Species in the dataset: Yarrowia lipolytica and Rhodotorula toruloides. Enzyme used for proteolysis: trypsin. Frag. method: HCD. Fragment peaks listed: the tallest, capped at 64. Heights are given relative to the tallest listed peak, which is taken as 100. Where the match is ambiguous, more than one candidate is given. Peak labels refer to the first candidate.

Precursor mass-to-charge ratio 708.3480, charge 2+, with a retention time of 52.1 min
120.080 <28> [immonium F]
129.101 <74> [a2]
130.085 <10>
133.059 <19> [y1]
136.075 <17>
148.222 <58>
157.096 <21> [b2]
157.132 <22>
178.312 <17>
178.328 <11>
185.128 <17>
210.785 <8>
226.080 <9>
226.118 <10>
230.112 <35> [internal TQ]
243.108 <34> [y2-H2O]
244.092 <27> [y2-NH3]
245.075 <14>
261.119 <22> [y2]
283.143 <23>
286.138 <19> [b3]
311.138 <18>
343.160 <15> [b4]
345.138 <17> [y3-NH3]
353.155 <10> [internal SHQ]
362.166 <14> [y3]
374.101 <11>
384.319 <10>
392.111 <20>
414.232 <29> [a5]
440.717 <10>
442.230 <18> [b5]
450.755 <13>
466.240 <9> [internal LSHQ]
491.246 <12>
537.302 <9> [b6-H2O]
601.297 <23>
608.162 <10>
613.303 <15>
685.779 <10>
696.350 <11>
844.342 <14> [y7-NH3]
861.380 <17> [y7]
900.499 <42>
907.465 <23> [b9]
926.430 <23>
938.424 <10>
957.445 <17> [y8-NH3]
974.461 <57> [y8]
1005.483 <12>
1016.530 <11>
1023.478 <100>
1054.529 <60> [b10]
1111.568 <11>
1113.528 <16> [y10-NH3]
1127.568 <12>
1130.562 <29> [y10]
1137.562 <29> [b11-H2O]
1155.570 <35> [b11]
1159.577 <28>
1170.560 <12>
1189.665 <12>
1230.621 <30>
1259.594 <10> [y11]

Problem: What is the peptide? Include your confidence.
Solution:
- GVEGVLSHQFTQN: 99%

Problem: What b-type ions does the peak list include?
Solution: b2, b3, b4, b5, b9, b10 and b11.

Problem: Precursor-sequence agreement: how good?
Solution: With a calculated m/z of 708.3493, the error comes to -1.9 ppm.

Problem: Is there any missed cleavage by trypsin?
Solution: There are none.

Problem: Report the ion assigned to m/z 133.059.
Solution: Ion y1 is the peak at m/z 133.059: the last residue (N), charge 1+.